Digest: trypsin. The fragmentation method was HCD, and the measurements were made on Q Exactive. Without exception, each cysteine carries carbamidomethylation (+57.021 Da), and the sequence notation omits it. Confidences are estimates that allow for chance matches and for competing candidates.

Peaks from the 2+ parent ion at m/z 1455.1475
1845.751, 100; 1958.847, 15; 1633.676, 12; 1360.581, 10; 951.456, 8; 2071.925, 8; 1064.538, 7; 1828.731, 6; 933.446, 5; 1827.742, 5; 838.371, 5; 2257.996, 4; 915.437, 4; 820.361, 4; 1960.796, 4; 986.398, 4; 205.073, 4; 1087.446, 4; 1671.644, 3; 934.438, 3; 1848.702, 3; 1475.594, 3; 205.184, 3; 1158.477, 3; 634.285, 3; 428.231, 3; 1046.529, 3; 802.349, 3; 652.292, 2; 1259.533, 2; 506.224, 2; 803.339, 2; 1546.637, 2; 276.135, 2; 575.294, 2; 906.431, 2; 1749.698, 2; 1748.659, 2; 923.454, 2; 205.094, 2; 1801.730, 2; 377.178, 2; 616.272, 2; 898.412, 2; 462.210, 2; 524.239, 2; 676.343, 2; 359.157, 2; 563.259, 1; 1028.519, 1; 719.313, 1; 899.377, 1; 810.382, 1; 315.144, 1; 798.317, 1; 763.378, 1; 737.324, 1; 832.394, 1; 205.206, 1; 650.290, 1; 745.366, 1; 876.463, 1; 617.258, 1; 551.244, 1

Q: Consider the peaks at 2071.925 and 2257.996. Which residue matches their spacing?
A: The step is 186.071; tryptophan (W) has residue mass 186.079 and matches it.

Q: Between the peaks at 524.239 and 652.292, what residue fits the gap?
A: Spacing 128.053 -> glutamine (Q), residue mass 128.059.

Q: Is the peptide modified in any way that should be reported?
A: No modification to report.

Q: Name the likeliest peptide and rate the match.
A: TSSTFQWLIPDSADTTATSTNCAYDR (0.99)

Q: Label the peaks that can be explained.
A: 1845.751 (y17); 1958.847 (y18); 1633.676 (y15); 1360.581 (y12); 951.456 (b8); 2071.925 (y19); 1064.538 (b9); 1828.731 (y17-NH3); 933.446 (b8-H2O); 1827.742 (y17-H2O); 838.371 (b7); 2257.996 (y20); 820.361 (b7-H2O); 986.398 (y8); 1087.446 (y9); 934.438 (b8-NH3); 1475.594 (y13); 1158.477 (y10); 634.285 (b6-H2O); 428.231 (internal-QWL); 1046.529 (b9-H2O); 652.292 (b6); 1259.533 (y11); 506.224 (b5-H2O); 1546.637 (y14); 276.135 (internal-FQ); 575.294 (internal-FQWL); 377.178 (internal-TFQ); 462.210 (internal-FQW); 524.239 (b5); 359.157 (b4-H2O); 563.259 (internal-TFQW); 899.377 (y7); 810.382 (a7); 315.144 (internal-QW); 798.317 (y6)

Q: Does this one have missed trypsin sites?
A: No missed sites.

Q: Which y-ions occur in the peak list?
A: y6, y7, y8, y9, y10, y11, y12, y13, y14, y15, y17, y18, y19 and y20.

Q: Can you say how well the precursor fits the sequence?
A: The m/z calculates to 1455.1483, so the error is -0.6 ppm.